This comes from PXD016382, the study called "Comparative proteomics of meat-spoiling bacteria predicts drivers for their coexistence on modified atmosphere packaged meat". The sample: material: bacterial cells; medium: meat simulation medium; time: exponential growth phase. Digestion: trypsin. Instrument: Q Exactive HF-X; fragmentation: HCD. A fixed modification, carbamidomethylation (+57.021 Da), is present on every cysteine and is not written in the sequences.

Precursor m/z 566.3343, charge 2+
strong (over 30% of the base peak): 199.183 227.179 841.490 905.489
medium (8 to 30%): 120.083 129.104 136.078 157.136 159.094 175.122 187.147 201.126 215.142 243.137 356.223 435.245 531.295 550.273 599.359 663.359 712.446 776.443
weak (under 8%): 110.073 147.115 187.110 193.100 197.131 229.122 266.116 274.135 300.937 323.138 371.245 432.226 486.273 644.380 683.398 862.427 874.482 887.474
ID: LIEIIDLM(+15.99)R
Estimated confidence: secure, 99%
PTMs: oxidation on M8; Calculated monoisotopic mass: 1130.6369 Da; Explained intensity: 74%; Bond coverage: 6 of 8; Order not shown by the fragments: L7-M8
What each peak is:
| m/z | ion |
|---|---|
| 175.122 | y1+ |
| 199.183 | a2+ |
| 201.126 | int. ID-CO |
| 215.142 | int. IE-CO |
| 227.179 | b2+ |
| 229.122 | int. ID |
| 243.137 | int. IE |
| 356.223 | b3+ |
| 371.245 | y3-CH4SO+ |
| 435.245 | y3+ |
| 486.273 | y4-CH4SO+ |
| 550.273 | y4+ |
| 599.359 | y5-CH4SO+ |
| 663.359 | y5+ |
| 712.446 | y6-CH4SO+ |
| 776.443 | y6+ |
| 841.490 | y7-CH4SO+ |
| 887.474 | y7-H2O+ |
| 905.489 | y7+ |